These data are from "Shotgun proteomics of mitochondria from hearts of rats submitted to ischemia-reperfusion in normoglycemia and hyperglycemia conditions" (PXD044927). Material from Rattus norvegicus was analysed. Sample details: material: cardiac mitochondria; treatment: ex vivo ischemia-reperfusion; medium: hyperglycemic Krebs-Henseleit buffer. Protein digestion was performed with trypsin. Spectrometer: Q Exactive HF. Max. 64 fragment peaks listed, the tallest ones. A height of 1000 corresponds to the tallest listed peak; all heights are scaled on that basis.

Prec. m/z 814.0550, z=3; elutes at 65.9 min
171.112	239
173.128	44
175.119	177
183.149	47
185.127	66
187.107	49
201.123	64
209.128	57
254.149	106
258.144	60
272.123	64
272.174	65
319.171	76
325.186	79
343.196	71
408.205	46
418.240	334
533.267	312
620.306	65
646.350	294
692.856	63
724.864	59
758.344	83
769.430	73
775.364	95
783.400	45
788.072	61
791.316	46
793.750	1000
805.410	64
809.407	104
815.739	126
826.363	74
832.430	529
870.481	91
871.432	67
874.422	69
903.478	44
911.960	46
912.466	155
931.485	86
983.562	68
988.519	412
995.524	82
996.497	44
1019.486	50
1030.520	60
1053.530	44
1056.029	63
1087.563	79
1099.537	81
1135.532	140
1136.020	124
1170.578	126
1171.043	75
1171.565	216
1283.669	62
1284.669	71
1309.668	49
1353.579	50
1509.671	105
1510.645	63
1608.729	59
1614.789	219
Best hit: VASEQSSHPTC[+125.0477]TVGVWIDVGSR (99%)
PTMs: N-ethylmaleimide on C11
Mass error: -2.3 ppm
Intensity explained: 44%
Bonds covered: 13 of 21
Protein's organism: Rattus norvegicus
Measured neutral mass: 2439.143 Da
Interpreted peaks: 171.112 is b2; 173.128 is int TV-CO; 175.119 is y1; 201.123 is int TV; 258.144 is b3; 272.123 is int DVG; 319.171 is y3; 408.205 is y7-NH3^2+; 418.240 is y4; 533.267 is y5; 646.350 is y6; 826.363 is b8; 832.430 is y7; 988.519 is y9; 1135.532 is y20^2+; 1171.043 is y21^2+; 1353.579 is b12; 1509.671 is b14; 1608.729 is b15; 1614.789 is y14